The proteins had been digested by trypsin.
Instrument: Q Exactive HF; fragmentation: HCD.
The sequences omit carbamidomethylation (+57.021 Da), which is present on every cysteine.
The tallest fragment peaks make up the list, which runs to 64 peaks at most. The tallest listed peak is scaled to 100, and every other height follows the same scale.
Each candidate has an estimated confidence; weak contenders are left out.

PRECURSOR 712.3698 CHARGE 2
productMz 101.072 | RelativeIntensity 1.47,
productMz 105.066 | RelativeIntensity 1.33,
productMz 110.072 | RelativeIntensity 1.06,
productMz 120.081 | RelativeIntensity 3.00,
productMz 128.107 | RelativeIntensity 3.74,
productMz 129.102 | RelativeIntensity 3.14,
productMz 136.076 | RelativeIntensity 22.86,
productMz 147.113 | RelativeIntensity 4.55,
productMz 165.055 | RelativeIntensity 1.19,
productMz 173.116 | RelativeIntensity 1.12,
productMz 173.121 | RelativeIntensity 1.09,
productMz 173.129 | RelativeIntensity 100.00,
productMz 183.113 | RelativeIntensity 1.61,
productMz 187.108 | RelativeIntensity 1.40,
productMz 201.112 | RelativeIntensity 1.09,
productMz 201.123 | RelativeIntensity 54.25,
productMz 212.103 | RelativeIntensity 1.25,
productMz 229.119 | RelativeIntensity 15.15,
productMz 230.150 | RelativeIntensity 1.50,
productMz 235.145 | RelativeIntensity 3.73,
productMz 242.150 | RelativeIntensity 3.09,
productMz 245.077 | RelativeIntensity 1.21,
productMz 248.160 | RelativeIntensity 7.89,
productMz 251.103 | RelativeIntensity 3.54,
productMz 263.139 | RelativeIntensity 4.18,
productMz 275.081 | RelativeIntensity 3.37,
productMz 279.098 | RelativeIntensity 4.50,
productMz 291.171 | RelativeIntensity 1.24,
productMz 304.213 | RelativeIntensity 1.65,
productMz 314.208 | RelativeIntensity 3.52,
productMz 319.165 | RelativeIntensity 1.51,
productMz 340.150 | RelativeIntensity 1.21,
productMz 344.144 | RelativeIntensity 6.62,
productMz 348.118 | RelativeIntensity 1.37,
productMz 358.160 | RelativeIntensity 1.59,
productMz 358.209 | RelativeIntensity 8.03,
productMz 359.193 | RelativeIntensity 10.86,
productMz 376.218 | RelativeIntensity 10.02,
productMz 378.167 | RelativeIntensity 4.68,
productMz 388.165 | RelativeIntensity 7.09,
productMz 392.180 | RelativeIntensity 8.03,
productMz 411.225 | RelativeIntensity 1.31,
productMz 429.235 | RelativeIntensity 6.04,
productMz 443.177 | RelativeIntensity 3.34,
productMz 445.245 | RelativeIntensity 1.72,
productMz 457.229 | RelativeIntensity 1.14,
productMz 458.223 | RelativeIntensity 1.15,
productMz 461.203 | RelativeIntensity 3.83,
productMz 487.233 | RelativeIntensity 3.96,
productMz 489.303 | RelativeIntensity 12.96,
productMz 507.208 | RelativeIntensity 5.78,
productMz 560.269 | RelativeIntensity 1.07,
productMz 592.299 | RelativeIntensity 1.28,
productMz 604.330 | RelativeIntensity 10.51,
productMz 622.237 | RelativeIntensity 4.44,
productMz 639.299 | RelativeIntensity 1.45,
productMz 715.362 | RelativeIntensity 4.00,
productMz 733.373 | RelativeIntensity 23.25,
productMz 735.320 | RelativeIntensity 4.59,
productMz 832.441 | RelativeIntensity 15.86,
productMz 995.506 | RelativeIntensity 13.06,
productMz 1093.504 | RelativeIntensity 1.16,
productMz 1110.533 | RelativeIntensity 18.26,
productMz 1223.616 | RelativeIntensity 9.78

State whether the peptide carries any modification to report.
None to report.

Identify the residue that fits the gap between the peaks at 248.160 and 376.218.
A gap of 128.058 fits glutamine (Q), residue mass 128.059.

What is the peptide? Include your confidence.
SIIDYVEDIQTK
Probability: 99%

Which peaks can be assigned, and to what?
y1 147.113 | y2 248.160 | y3 376.218 | y4 489.303 | y5 604.330 | y6 733.373 | y7 832.441 | y8 995.506 | y9 1110.533 | y10 1223.616 | b2 201.123 | b3 314.208 | b4 429.235 | b5 592.299 | y1-H2O 129.102 | y2-H2O 230.150 | y3-H2O 358.209 | y3-NH3 359.193 | y6-H2O 715.362 | y9-NH3 1093.504 | b2-H2O 183.113 | b4-H2O 411.225 | a2 173.129 | int(ID) 229.119 | int(YV-CO) 235.145 | int(IQ) 242.150 | int(ED) 245.077 | int(DY-CO) 251.103 | int(YV) 263.139 | int(DY) 279.098 | int(EDI-H2O) 340.150 | int(VED) 344.144 | int(EDI) 358.160 | int(DYV) 378.167 | int(IDY) 392.180 | int(VEDI) 457.229 | int(DIQT) 458.223 | int(DYVE) 507.208 | Q immonium 101.072 | Y immonium 136.076

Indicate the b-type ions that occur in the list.
b2, b3, b4 and b5.

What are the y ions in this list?
y1, y2, y3, y4, y5, y6, y7, y8, y9 and y10.

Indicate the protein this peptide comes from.
Laminin subunit alpha-2 (LAMA2, P24043), residues 1851 to 1862.